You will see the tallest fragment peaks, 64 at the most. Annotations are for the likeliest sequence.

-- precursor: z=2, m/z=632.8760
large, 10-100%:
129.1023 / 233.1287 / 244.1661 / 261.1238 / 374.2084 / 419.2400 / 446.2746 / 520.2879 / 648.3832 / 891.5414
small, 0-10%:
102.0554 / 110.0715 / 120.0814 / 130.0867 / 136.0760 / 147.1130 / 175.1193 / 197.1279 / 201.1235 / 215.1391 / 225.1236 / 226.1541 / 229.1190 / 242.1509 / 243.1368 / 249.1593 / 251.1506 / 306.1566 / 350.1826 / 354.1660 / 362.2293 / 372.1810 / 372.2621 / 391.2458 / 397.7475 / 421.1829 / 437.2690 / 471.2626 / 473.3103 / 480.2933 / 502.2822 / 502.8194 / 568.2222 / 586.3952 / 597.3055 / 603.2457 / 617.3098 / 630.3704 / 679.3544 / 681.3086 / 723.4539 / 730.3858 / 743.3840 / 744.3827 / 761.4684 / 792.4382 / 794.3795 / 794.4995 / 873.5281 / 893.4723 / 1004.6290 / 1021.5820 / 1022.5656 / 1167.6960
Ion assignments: y1 147.1130 | y2 244.1661 | y3 372.2621 | y4 473.3103 | y5 586.3952 | y6 723.4539 | y6(2+) 362.2293 | y7 794.4995 | y7(2+) 397.7475 | y8 891.5414 | y8(2+) 446.2746 | y9 1004.6290 | y9(2+) 502.8194 | y10 1167.6960 | b2 261.1238 | b3 374.2084 | b4 471.2626 | b6 679.3544 | b7 792.4382 | b9 1021.5820 | y1-18 129.1023 | y1-17 130.0867 | y2-18 226.1541 | y8-18 873.5281 | y8-18(2+) 437.2690 | a2 233.1287 | IT-18 internal 197.1279 | IT internal 215.1391 | HI internal 251.1506 | PAH internal 306.1566 | IPAH internal 419.2400 | HITK internal 480.2933 | PAHIT internal 520.2879 | PAHITK internal 648.3832 | imm(H) 110.0715 | imm(Y) 136.0760
Ranked matches:
1. PYIPAHITKPK [99%]
PTMs: none
Molecular formula: C61H97N15O14
Theoretical neutral mass: 1263.7339 Da
Share of listed intensity explained: 86%
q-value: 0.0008
Neutral mass: 1263.737 Da
Peptide ends: one end was not made by the enzyme

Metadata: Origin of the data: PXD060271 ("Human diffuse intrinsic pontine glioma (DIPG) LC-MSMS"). The sample analysed here came from Homo sapiens. The proteins had been digested by trypsin. MS instrument: Q Exactive HF | fragmentation: HCD.